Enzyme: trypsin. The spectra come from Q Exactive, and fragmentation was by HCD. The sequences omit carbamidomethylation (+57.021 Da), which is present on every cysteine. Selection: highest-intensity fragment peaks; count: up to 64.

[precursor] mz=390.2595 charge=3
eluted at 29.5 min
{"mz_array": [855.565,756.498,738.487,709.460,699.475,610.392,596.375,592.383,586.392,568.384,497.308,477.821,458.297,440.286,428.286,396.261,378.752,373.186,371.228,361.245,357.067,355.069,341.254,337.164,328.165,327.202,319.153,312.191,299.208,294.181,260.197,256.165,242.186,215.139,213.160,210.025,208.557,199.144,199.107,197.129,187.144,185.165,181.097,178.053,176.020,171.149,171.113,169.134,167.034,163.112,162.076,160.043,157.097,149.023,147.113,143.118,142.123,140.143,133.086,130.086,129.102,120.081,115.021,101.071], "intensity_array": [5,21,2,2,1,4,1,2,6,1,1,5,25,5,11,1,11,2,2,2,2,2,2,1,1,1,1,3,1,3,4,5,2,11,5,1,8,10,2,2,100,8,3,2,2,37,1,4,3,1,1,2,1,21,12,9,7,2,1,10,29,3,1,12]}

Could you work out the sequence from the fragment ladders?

With a charge of 3+, the precursor at m/z 390.2595 amounts to 1167.757 Da as a neutral molecule.

The y ions, taken from the C-terminus, build up from water plus a proton (19.018):
y1 147.113: +128.095 = K
y2 260.197: +113.084 = L/I
y3 361.245: +101.048 = T
y4 458.297: +97.052 = P
y5 586.392: +128.095 = K
y6 699.475: +113.083 = L/I
y7 756.498: +57.023 = G
y8 855.565: +99.067 = V
Delta mass, final y ion to intact peptide (MH+): 313.20 = unidentified residues

Together the steps give [313.20]VGLKPTLK, with each open stretch written as its mass. Leu and Ile weigh the same, so both are written L.

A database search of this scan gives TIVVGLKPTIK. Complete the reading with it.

Gap 313.20 -> TIV (313.200)
Calculated mass 1167.759 Da; observed 1167.757 Da.

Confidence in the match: secure, 99%
Assigned peaks:
- 129.102: y1-H2O
- 130.086: y1-NH3
- 143.118: int(GL-CO)
- 147.113: y1
- 157.097: int(VG)
- 171.113: int(GL)
- 171.149: int(VV-CO)
- 181.097: int(PT-H2O)
- 185.165: int(IV-CO)
- 187.144: a2
- 197.129: b2-H2O
- 199.107: int(PT)
- 199.144: int(VV)
- 213.160: int(IV)
- 215.139: b2
- 242.186: y2-H2O
- 256.165: int(VVG)
- 260.197: y2
- 294.181: int(PTI-H2O)
- 299.208: int(GLK)
- 312.191: int(PTI)
- 327.202: int(KPT)
- 361.245: y3
- 378.752: y7++
- 396.261: int(GLKP)
- 428.286: y8++
- 440.286: y4-H2O
- 458.297: y4
- 477.821: y9++
- 568.384: y5-H2O
- 586.392: y5
- 699.475: y6
- 738.487: y7-H2O
- 756.498: y7
- 855.565: y8